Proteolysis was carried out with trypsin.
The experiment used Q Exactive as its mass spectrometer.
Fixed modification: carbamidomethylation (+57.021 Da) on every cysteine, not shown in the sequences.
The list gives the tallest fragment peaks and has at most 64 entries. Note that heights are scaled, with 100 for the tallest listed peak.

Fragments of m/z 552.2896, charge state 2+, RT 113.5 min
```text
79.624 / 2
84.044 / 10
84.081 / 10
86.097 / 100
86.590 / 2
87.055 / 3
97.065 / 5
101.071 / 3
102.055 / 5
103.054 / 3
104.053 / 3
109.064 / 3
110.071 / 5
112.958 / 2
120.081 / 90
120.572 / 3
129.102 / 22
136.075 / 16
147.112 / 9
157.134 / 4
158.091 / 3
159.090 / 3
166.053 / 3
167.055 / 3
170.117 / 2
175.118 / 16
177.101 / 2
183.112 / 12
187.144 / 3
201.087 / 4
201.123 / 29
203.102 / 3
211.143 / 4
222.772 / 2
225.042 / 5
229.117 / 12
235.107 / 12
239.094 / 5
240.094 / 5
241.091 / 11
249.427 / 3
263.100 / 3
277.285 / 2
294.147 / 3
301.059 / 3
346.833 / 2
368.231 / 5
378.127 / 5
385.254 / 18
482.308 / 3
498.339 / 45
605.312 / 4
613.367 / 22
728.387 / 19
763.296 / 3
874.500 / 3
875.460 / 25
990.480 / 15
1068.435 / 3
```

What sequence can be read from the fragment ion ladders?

The uncharged mass of the precursor at m/z 552.2896 (2+) is 1102.565 Da.

From a start of water plus a proton (19.018), the y ions read from the C-terminal end:
y1 175.118: +156.100 = R
y3 385.254: +210.136 = a gap consistent with L/I + P
y4 498.339: +113.085 = L/I
y5 613.367: +115.028 = D
y6 728.387: +115.020 = D
y7 875.460: +147.073 = F
y8 990.480: +115.020 = D
Intact peptide (MH+) less the final y ion: 113.09 = L/I

So far the sequence reads LDFDDL[gap 210.136]R, with masses in place of the unread parts. Any L could be I.

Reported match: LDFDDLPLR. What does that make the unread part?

- PL: calculated 210.137, observed 210.136
The whole peptide comes to 1102.566 Da, against 1102.565 measured.

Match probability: 99%
Annotation:
- imm L/I, 86.10
- imm F, 120.08
- y4, 498.34
- a2, 201.12
- y7, 875.46
- y5, 613.37
- y6, 728.39
- y3, 385.25
- y1, 175.12
- y8, 990.48
- b2, 229.12
- int DF-CO, 235.11
- int DFD, 378.13
- y3-NH3, 368.23
- int LP, 211.14
- y1-NH3, 158.09
- int DF, 263.10